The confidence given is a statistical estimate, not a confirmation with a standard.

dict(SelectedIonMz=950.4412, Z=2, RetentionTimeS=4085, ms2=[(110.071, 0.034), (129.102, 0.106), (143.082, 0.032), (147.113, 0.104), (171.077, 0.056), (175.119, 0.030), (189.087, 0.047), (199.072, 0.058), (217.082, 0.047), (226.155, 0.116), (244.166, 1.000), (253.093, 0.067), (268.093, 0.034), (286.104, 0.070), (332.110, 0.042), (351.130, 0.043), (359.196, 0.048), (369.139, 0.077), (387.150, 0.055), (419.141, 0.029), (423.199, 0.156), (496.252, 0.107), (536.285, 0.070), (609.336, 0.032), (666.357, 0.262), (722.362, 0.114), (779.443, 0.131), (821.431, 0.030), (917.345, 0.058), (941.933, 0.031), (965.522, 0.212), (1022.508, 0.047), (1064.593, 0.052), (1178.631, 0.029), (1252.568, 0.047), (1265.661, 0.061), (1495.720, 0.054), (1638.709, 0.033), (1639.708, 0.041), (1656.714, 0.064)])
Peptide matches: {"ESSTDDSNVWIGLHDPK": "high, 99%"}
Modifications: none | Elemental formula: C81H122N22O31 | Calculated mass: 1898.8646 Da | Bond coverage: 13 of 16 | Protein's organism: Homo sapiens | Stretches of unproven order: E1-S2, S3-T4
Annotated peaks:
- y2, 244.166
- y6, 666.357
- y8, 965.522
- int GLHD, 423.199
- y7, 779.443
- y2-H2O, 226.155
- y4, 496.252
- y1-H2O, 129.102
- y1, 147.113
- b3-H2O, 286.104
- int HD, 253.093
- b15, 1656.714
- y11, 1265.661
- b9-H2O, 917.345
- b2-H2O, 199.072
- b4-H2O, 387.150
- y13, 1495.720
- y9, 1064.593
- y3, 359.196
- b2, 217.082
- a2, 189.087
- int TDD, 332.110
- b15-H2O+i, 1639.708
- immonium H, 110.071
- b15-H2O, 1638.709
- y5, 609.336
- p-NH3²⁺, 941.933
- y10, 1178.631
- int STDD, 419.141

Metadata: The study covers Homo sapiens and Mus musculus. Sample details: material: pancreatic islets. For digestion, trypsin was used. Instrument = Q Exactive; fragmentation = HCD.